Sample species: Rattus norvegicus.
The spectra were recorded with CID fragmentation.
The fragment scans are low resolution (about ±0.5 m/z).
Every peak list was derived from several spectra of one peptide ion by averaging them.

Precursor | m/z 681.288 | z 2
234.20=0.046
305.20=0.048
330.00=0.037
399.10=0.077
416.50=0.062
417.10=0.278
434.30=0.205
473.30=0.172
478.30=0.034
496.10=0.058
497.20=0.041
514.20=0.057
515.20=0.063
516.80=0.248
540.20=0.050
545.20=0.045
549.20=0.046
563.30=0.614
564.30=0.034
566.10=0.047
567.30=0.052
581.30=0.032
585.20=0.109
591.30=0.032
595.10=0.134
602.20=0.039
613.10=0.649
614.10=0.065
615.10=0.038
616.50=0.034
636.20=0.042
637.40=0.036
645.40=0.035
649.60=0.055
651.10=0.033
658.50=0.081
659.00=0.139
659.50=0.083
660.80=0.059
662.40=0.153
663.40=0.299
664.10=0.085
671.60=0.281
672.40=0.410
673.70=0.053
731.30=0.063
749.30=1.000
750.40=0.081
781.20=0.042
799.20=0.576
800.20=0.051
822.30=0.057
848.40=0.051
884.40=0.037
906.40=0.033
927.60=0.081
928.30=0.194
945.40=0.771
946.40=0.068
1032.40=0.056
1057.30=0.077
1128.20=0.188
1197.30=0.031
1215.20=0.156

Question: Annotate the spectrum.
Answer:
m/z 234.20: y2
m/z 305.20: y3
m/z 434.30: y4
m/z 563.30: y5
m/z 749.30: y6
m/z 848.40: y7
m/z 945.40: y8
m/z 473.30: y8++
m/z 1032.40: y9
m/z 516.80: y9++
m/z 581.30: y10++
m/z 330.00: b3
m/z 417.10: b4
m/z 514.20: b5
m/z 613.10: b6
m/z 799.20: b7
m/z 928.30: b8
m/z 1057.30: b9
m/z 1128.20: b10
m/z 1215.20: b11
m/z 545.20: y5-H2O
m/z 731.30: y6-H2O
m/z 399.10: b4-H2O
m/z 496.10: b5-H2O
m/z 595.10: b6-H2O
m/z 781.20: b7-H2O
m/z 1197.30: b11-H2O
m/z 585.20: a6
m/z 672.40: precursor-H2O++
m/z 564.30: y5 isotope
m/z 614.10: b6 isotope
m/z 750.40: y6 isotope
m/z 800.20: b7 isotope
m/z 946.40: y8 isotope

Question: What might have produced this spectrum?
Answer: {"C(pyrocam)GESPVWEEASK": "firm, 99%"}

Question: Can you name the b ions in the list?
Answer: b3, b4, b5, b6, b7, b8, b9, b10 and b11.

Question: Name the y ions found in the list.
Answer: y2, y3, y4, y5, y6, y7, y8, y9 and y10.

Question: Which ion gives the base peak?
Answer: m/z 749.30: y6, the last 6 residues (WEEASK), charge 1+.

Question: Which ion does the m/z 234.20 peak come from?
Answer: The ion at m/z 234.20 is y2, corresponding to the last 2 residues (SK), charge 1+.